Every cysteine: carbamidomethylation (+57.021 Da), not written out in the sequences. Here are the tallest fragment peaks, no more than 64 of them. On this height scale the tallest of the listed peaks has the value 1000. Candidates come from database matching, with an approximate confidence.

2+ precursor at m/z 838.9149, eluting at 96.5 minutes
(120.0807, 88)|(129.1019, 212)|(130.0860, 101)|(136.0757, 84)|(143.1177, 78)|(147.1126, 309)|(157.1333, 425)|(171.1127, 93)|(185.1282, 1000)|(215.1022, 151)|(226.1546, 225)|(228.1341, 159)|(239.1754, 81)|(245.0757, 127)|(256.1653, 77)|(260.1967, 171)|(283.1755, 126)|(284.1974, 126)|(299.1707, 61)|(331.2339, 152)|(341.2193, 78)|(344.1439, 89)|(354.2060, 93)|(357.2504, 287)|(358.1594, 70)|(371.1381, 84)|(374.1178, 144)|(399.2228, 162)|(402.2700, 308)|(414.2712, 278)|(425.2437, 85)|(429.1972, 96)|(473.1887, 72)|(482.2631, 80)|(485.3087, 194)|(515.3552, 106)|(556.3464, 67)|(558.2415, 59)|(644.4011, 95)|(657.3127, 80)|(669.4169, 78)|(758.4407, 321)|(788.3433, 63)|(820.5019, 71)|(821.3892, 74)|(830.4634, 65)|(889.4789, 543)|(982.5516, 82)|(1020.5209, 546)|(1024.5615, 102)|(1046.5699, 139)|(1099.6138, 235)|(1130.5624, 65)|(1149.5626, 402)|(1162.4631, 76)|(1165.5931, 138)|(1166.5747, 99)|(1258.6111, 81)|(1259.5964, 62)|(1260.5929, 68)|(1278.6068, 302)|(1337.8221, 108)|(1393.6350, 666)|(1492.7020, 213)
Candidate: LAVDEEMMNEIAAIK
Probability: 99%
Could also be: none close
Molecular formula: C71H121N17O25S2
Intensity explained: 66%
Bond coverage: 13 of 14
From protein: Signal recognition particle protein (ffh, A0A139KM24)
Residues: 194-208
Taxon: Bacteroides intestinalis
Matched peaks: 129.10 is y1-H2O; 130.09 is y1-NH3; 143.12 is int AV-CO; 147.11 is y1; 157.13 is a2; 171.11 is int AV; 185.13 is b2; 215.10 is int VD; 245.08 is int DE; 256.17 is int IAA; 260.20 is y2; 284.20 is b3; 331.23 is y3; 344.14 is int VDE; 374.12 is int DEE; 399.22 is b4; 402.27 is y4; 473.19 is int VDEE; 515.36 is y5; 644.40 is y6; 657.31 is b6; 758.44 is y7; 788.34 is b7; 889.48 is y8; 1020.52 is y9; 1149.56 is y10; 1260.59 is y11-H2O; 1278.61 is y11; 1393.64 is y12; 1492.70 is y13

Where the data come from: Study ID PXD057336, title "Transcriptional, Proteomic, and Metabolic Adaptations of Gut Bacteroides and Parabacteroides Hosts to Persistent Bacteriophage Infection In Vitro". Protease for the digest: trypsin. Which instrument and fragmentation? Orbitrap Exploris 480 and HCD.